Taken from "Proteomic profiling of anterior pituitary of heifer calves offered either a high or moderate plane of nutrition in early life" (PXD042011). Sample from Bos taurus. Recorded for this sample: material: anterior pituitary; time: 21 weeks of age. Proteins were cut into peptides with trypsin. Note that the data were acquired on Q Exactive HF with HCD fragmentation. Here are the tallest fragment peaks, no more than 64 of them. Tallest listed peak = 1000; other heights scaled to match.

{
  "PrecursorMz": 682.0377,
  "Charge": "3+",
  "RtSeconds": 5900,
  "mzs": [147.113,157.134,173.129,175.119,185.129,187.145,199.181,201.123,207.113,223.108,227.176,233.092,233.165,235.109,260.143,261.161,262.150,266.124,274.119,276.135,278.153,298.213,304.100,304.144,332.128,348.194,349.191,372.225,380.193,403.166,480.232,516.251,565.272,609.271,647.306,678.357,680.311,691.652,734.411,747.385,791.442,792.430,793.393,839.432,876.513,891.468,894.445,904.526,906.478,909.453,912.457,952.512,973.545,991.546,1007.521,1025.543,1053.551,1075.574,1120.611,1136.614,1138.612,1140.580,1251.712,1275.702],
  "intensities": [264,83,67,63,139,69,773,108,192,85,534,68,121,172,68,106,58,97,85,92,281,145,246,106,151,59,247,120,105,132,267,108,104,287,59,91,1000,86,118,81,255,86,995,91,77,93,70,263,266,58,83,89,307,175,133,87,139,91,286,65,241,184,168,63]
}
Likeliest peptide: LLIEHQGISFLLAEMAMK (0.99)
Formula: C93H154N22O25S2; Mass error: +0.8 ppm; Backbone bonds with an ion: 13 of 17; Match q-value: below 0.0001; Species: Bos taurus
Peak assignments:
* 147.11 = y1
* 157.13 = LA-CO internal
* 173.13 = IS-CO internal
* 185.13 = LA internal
* 199.18 = a2
* 201.12 = IS internal
* 207.11 = SF-CO internal
* 227.18 = b2
* 233.17 = FL-CO internal
* 235.11 = SF internal
* 260.14 = y2-H2O
* 261.16 = FL internal
* 266.12 = HQ internal
* 278.15 = y2
* 298.21 = LLA internal
* 332.13 = AEM internal
* 348.19 = ISF internal
* 349.19 = y3
* 380.19 = IEH internal
* 403.17 = AEMA internal
* 480.23 = y4
* 609.27 = y5
* 680.31 = y6
* 734.41 = b6
* 791.44 = b7
* 793.39 = y7
* 904.53 = b8
* 906.48 = y8
* 973.55 = b9-H2O
* 1053.55 = y9
* 1120.61 = b10-H2O
* 1140.58 = y10
* 1251.71 = b11